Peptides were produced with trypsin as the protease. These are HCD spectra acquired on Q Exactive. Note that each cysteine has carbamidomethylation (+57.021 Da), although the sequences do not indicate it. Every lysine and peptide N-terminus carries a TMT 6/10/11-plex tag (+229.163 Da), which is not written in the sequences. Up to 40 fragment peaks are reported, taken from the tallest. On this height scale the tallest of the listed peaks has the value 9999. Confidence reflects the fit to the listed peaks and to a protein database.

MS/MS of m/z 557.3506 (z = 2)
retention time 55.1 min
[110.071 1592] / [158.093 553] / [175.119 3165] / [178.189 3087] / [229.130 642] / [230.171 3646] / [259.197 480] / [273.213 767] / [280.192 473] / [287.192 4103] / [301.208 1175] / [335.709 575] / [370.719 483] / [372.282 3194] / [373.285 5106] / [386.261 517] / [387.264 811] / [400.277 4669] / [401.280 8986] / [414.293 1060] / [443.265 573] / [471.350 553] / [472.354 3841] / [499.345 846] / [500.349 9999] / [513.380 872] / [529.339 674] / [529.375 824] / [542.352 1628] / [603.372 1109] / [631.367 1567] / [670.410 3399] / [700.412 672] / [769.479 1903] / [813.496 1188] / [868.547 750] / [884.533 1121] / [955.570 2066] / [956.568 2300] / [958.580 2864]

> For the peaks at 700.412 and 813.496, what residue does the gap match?
Taking the difference yields 113.084, in agreement with leucine or isoleucine (L/I), residue mass 113.084.

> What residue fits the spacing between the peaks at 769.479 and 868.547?
A residue mass of 99.068, that of valine (V), matches the observed gap of 99.068.

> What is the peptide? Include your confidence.
ALQQVVAR 99%

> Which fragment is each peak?
  158.09 y(1)-NH3
  175.12 y(1)
  229.13 y(2)-NH3
  230.17 intact tag
  273.21 a(1)
  301.21 b(1)
  414.29 b(2)
  542.35 b(3)
  670.41 b(4)
  700.41 y(6)
  769.48 b(5)
  813.50 y(7)
  868.55 b(6)

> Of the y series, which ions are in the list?
y1, y6 and y7.